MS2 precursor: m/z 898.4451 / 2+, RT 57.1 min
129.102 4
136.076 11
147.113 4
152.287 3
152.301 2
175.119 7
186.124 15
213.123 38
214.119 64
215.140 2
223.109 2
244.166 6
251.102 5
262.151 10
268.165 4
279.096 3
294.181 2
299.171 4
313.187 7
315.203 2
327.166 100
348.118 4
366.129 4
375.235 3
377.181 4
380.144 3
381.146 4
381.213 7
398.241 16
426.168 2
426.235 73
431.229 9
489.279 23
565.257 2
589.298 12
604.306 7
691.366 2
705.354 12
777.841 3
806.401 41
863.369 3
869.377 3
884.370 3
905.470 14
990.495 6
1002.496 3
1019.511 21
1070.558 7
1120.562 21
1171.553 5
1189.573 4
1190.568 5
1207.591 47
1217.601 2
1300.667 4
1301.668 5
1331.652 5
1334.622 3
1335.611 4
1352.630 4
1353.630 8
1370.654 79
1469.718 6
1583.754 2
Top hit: [Acetyl]-AVNVYSTNVTTDNLSR
ID confidence: near certain, 99%
Modified residues: acetylation on the N-terminus; Molecular formula: C75H122N22O29; Theoretical neutral mass: 1794.8748 Da; Precursor error: +0.5 ppm; Share of listed intensity explained: 85%; Bonds covered: 14 of 15; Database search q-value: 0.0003; Protein match: Microtubule-associated protein RP/EB family member 1 (PSYICH_LOCUS1335, A0A9P0CHY6)
Assignments:
mz,ion
136.076,imm Y
175.119,y1
186.124,internal VN-CO
213.123,b2
214.119,internal VN
223.109,internal YS-CO
251.102,internal YS
262.151,y2
299.171,a3
313.187,internal VNV
327.166,b3
375.235,y3
377.181,internal NVY
398.241,a4
426.235,b4
489.279,y4
589.298,b5
604.306,y5
705.354,y6
806.401,y7
905.470,y8
990.495,b9
1019.511,y9
1120.562,y10
1189.573,y11-H2O
1190.568,y11-NH3
1207.591,y11
1353.630,y12-NH3
1370.654,y12
1469.718,y13
1583.754,y14

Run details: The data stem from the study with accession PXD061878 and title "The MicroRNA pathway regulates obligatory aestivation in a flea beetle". Organism: Psylliodes chrysocephalus. Sample details: material: whole body, adult females (pool of 4). The protein sample was treated with trypsin for digestion. The mass spectrometer used was Q Exactive, with HCD as the fragmentation method.